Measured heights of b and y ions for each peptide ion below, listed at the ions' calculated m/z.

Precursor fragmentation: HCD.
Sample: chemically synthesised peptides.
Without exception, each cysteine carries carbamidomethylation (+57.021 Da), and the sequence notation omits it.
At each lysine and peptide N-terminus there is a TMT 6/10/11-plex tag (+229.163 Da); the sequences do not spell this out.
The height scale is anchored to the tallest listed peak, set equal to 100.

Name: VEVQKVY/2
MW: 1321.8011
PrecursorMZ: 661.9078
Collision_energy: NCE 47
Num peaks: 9
329.239 52 b(1)
458.281 100 b(2)
521.837 6 b(5)++
557.350 29 b(3)
638.407 9 y(3)
685.408 22 b(4)
766.466 5 y(4)
865.534 3 y(5)
994.577 2 y(6)

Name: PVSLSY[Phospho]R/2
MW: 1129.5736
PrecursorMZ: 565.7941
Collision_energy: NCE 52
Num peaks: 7
175.119 100 y(1)
418.149 9 y(2)
426.291 26 b(2)
505.181 8 y(3)
513.323 43 b(3)
618.265 9 y(4)
626.407 6 b(4)

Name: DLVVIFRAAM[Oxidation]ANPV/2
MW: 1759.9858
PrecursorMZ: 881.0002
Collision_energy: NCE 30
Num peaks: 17
215.139 49 y(2)
329.182 11 y(3)
345.197 34 b(1)
458.281 25 b(2)
557.350 32 b(3)
607.877 5 b(9)++
656.418 25 b(4)
716.913 14 b(11)++
769.502 11 b(5)
773.934 100 b(12)++
822.461 14 b(13)++
992.498 5 y(9)
1105.582 10 y(10)
1204.651 13 y(11)
1303.719 11 y(12)
1416.803 7 y(13)
1546.861 9 b(12)

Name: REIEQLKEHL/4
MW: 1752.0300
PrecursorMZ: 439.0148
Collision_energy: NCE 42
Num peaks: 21
132.102 15 y(1)
193.639 15 b(1)++
258.161 25 b(2)++
269.161 32 y(2)
314.703 12 b(3)++
378.234 2 y(4)++
379.224 77 b(4)++
398.203 2 y(3)
443.253 100 b(5)++
452.619 64 b(7)+++
495.633 37 b(8)+++
499.795 29 b(6)++
515.314 11 b(2)
541.319 2 b(9)+++
628.398 4 b(3)
678.424 12 b(7)++
742.945 4 b(8)++
755.461 2 y(4)
757.441 19 b(4)
885.499 17 b(5)
998.583 8 b(6)

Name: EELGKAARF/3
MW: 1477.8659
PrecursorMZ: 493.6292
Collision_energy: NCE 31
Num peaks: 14
166.086 18 y(1)
322.187 3 y(2)
359.213 17 b(1)
393.224 2 y(3)
411.263 2 y(5)++
439.774 12 y(6)++
464.262 5 y(4)
488.255 59 b(2)
496.316 76 y(7)++
508.313 88 b(5)++
543.832 91 b(6)++
560.837 38 y(8)++
579.350 100 b(7)++
601.339 9 b(3)

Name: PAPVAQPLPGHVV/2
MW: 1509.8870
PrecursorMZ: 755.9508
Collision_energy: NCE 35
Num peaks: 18
217.155 2 y(2)
327.223 1 b(1)
354.214 24 y(3)
398.260 50 b(2)
411.235 5 y(4)
495.313 3 b(3)
508.288 57 y(5)
594.381 37 b(4)
621.372 2 y(6)
647.877 18 b(11)++
665.418 37 b(5)
697.411 4 b(12)++
718.425 5 y(7)
793.477 100 b(6)
890.530 9 b(7)
1003.614 57 b(8)
1113.641 1 y(11)
1157.688 13 b(10)

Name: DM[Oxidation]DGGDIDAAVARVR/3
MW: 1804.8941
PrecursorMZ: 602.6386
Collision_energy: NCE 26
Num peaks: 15
175.119 13 y(1)
345.197 5 b(1)
371.738 100 y(7)++
429.251 8 y(8)++
485.793 62 y(9)++
501.326 7 y(4)
600.328 45 y(12)++
607.260 14 b(3)
657.842 3 y(13)++
731.359 6 y(14)++
742.468 4 y(7)
766.864 4 b(13)++
816.398 9 b(14)++
836.329 23 b(6)
1064.440 13 b(8)